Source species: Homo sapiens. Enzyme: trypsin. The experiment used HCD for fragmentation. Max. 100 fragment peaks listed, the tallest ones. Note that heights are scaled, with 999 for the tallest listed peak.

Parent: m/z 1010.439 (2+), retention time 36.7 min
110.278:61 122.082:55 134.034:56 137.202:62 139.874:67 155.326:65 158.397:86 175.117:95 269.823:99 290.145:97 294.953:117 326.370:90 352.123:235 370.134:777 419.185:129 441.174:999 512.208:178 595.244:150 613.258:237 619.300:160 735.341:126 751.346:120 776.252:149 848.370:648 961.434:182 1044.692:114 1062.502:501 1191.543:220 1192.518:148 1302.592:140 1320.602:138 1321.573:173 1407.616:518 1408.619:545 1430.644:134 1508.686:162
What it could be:
1. [Gln->pyro-Glu]-QNSGAATSEETLNDSLEDR 99%
PTMs: cyclisation to pyroglutamate on the N-terminus
Formula: C79H126N24O38
Monoisotopic mass: 2018.8665 Da
Share of listed intensity explained: 76%
Bonds covered: 12 of 18
Species: Homo sapiens
Neutral mass: 2018.863 Da
Residues whose order the peaks leave open: Q1-G4, T11-L12, N13-D14, S15-L16
Matched peaks:
m/z 175.117: y1
m/z 290.145: y2
m/z 352.123: b4-H2O
m/z 370.134: b4
m/z 419.185: y3
m/z 441.174: b5
m/z 512.208: b6
m/z 595.244: b7-H2O
m/z 613.258: b7
m/z 619.300: y5
m/z 848.370: y7
m/z 1062.502: y9
m/z 1191.543: y10
m/z 1302.592: y11-H2O
m/z 1320.602: y11
m/z 1407.616: y12
m/z 1408.619: y12 isotope
m/z 1508.686: y13